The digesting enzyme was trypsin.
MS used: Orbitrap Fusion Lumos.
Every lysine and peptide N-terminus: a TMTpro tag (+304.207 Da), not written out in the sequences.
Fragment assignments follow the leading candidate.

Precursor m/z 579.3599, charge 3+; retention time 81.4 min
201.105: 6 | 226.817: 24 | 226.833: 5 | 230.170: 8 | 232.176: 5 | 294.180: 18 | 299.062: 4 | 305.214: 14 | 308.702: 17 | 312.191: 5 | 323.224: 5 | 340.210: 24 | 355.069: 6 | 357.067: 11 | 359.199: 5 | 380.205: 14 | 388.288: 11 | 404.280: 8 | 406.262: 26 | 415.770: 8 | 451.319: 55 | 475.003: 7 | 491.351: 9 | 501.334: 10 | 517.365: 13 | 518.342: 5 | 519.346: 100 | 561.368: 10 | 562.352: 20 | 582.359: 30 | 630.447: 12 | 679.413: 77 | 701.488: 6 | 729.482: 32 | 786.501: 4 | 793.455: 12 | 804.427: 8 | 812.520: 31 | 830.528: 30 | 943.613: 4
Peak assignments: 451.319 -> y1 | 582.359 -> y2 | 679.413 -> y3 | 340.210 -> y3²⁺ | 793.455 -> y4 | 406.262 -> b1 | 519.346 -> b2 | 729.482 -> b4 | 830.528 -> b5 | 943.613 -> b6 | 501.334 -> b2-H2O | 812.520 -> b5-H2O | 491.351 -> a2 | 701.488 -> a4 | 294.180 -> internal PLT-H2O | 312.191 -> internal PLT | 305.214 -> whole tag
Match: TIPLTLNPMK [99%]
Modifications: only the fixed ones
Chemical formula: C67[13C]14H140N14[15N]4O20S
Explained intensity: 69%
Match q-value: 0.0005
Order not fixed by the main ion series: P3-L4